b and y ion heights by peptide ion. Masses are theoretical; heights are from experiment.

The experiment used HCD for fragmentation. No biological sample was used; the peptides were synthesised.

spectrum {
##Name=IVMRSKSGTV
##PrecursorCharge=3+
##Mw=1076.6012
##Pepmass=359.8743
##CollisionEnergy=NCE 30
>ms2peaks
118.086, Intensität 12 (y1) | 213.160, Intensität 4 (b2) | 219.134, Intensität 13 (y2) |
276.155, Intensität 1 (y3) | 367.711, Intensität 1 (y7(2+)) | 433.232, Intensität 79 (y8(2+)) |
482.766, Intensität 100 (y9(2+)) | 491.282, Intensität 5 (y5) | 578.314, Intensität 3 (y6) |
734.416, Intensität 3 (y7) | 865.456, Intensität 8 (y8)
}

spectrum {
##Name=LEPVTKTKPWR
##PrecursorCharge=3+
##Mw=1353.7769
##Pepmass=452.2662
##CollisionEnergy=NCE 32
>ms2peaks
175.119, Intensität 16 (y1) | 229.629, Intensität 6 (y3(2+)) | 243.134, Intensität 25 (b2) |
293.677, Intensität 1 (y4(2+)) | 340.187, Intensität 1 (b3) | 344.200, Intensität 1 (y5(2+)) |
361.198, Intensität 2 (y2) | 408.248, Intensität 7 (y6(2+)) | 458.251, Intensität 31 (y3) |
458.772, Intensität 42 (y7(2+)) | 508.306, Intensität 21 (y8(2+)) | 556.832, Intensität 100 (y9(2+)) |
586.346, Intensität 12 (y4) | 621.354, Intensität 2 (y10(2+)) | 687.394, Intensität 33 (y5) |
815.489, Intensität 10 (y6) | 916.536, Intensität 27 (y7) | 1015.605, Intensität 3 (y8)
}

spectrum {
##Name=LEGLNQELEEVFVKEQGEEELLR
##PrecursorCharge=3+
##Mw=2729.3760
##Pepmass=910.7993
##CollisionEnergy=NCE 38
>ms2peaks
175.119, Intensität 54 (y1) | 243.134, Intensität 85 (b2) | 288.203, Intensität 12 (y2) |
300.155, Intensität 100 (b3) | 401.287, Intensität 22 (y3) | 530.330, Intensität 16 (y4) |
615.820, Intensität 31 (y10(2+)) | 659.372, Intensität 22 (y5) | 665.354, Intensität 13 (y11(2+)) |
738.888, Intensität 12 (y12(2+)) | 788.415, Intensität 15 (y6) | 788.422, Intensität 15 (y13(2+)) |
845.436, Intensität 55 (y7) | 852.944, Intensität 9 (y14(2+)) | 917.465, Intensität 7 (y15(2+)) |
973.495, Intensität 49 (y8) | 974.007, Intensität 10 (y16(2+)) | 1038.528, Intensität 9 (y17(2+)) |
1102.537, Intensität 79 (y9) | 1230.632, Intensität 84 (y10) | 1329.701, Intensität 42 (y11) |
1476.769, Intensität 65 (y12) | 1575.838, Intensität 22 (y13) | 1704.880, Intensität 12 (y14) |
1833.923, Intensität 9 (y15)
}

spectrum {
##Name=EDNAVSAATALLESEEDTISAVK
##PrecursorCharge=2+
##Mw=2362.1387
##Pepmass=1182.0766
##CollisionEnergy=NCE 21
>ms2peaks
147.113, Intensität 8 (y1) | 317.218, Intensität 11 (y3) | 404.250, Intensität 45 (y4) |
430.157, Intensität 13 (b4) | 529.225, Intensität 27 (b5) | 758.332, Intensität 25 (b8) |
859.379, Intensität 10 (b9) | 930.416, Intensität 32 (b10) | 991.494, Intensität 10 (y9) |
1043.500, Intensität 47 (b11) | 1078.526, Intensität 68 (y10) | 1156.584, Intensität 43 (b12) |
1207.569, Intensität 80 (y11) | 1285.627, Intensität 34 (b13) | 1320.653, Intensität 100 (y12) |
1433.737, Intensität 72 (y13) | 1504.774, Intensität 41 (y14) | 1605.822, Intensität 49 (y15) |
1676.859, Intensität 41 (y16) | 1834.928, Intensität 44 (y18)
}